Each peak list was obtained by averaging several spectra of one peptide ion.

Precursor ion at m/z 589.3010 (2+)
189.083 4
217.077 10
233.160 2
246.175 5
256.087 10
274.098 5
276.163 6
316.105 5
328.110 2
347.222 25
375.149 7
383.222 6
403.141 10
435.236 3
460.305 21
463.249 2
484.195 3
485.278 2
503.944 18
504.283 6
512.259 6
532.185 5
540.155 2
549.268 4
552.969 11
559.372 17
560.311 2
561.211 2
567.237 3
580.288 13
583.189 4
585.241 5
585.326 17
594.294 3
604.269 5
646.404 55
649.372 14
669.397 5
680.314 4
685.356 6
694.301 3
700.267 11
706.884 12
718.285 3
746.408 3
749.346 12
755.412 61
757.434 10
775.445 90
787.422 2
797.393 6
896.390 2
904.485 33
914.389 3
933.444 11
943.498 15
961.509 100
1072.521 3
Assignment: DTGEESVLTVK
Confidence: 99%
Elemental formula: C49H84N12O21; Calculated monoisotopic mass: 1176.5874 Da; Share of listed intensity explained: 64%; Order not fixed by the main ion series: D1-T2, V10-K11
Assigned peaks:
961.509 → y9
775.445 → y7
646.404 → y6
904.485 → y8
347.222 → y3
460.305 → y4
559.372 → y5
943.498 → y9-18
580.288 → prec-18(2+)
700.267 → b7-18
757.434 → y7-18
256.087 → b3-18
403.141 → b4
217.077 → b2
375.149 → a4
274.098 → b3
532.185 → b5
316.105 → int. GEE
246.175 → y2
189.083 → a2
718.285 → b7
914.389 → b9-18

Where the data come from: Biological source: Zea mays. MS/MS fragmentation: CID.